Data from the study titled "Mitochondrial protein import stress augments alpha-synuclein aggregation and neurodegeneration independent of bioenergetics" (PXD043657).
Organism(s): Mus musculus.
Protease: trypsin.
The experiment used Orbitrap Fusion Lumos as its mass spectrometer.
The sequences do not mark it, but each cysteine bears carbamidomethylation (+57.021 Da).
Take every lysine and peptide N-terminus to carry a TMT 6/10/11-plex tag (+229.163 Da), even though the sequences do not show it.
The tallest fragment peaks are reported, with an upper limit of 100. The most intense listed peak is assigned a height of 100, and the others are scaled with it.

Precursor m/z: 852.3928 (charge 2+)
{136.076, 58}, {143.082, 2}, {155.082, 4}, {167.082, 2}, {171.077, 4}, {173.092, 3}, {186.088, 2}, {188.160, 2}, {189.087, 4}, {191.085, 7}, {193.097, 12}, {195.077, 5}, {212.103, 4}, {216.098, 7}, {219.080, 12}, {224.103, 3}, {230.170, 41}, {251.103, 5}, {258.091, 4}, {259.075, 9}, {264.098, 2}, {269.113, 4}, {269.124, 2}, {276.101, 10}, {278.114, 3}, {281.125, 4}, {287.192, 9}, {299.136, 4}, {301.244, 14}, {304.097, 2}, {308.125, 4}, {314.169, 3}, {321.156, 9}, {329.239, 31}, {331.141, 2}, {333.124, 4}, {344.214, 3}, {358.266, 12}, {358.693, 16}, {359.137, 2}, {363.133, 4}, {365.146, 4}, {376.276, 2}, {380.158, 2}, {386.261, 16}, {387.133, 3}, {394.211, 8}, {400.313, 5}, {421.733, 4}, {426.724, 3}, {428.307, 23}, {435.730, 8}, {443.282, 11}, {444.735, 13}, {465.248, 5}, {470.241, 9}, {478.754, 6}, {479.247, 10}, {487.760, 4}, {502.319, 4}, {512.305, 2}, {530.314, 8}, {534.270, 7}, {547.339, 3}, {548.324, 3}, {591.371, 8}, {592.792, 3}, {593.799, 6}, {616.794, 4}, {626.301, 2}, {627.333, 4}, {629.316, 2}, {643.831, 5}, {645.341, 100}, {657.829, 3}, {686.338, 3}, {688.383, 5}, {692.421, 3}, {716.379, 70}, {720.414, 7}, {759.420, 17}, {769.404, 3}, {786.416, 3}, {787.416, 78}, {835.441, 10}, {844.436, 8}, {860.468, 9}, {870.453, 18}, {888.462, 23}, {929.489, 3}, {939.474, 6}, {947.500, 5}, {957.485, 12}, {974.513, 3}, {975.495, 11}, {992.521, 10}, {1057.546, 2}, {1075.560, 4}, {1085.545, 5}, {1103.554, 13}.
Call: GVGSN[Deamidated]AATSQM[Oxidation]AGGYS (99%)
PTMs: deamidation on N5 and oxidation on M11; Error: +2.3 ppm; Cleavages seen: 11 of 15; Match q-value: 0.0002; Species: Mus musculus; Observed mass: 1702.771 Da; Residues the ladder does not order: M11-G14, Y15-S16
Marked peaks: 136.076 imm(Y), 143.082 AA internal, 155.082 AT-H2O internal, 171.077 TS-H2O internal, 173.092 AT internal, 186.088 AGG internal, 189.087 TS internal, 191.085 M[Oxidation]A-CO internal, 216.098 SQ internal, 219.080 M[Oxidation]A internal, 230.170 tag ion, 251.103 y2-H2O, 269.113 y2, 276.101 QM[Oxidation] internal, 278.114 GGY internal, 287.192 b1, 308.125 y3-H2O, 333.124 M[Oxidation]AGG internal, 358.266 a2, 363.133 SQM[Oxidation] internal, 365.146 y4-H2O, 386.261 b2, 443.282 b3, 502.319 a4, 512.305 b4-H2O, 530.314 b4, 627.333 b5-H2O, 645.341 b5, 688.383 a6, 716.379 b6, 759.420 a7, 769.404 b7-H2O, 787.416 b7, 860.468 a8, 870.453 b8-H2O, 888.462 b8, 947.500 a9, 957.485 b9-H2O, 975.495 b9, 1075.560 a10, 1085.545 b10-H2O, 1103.554 b10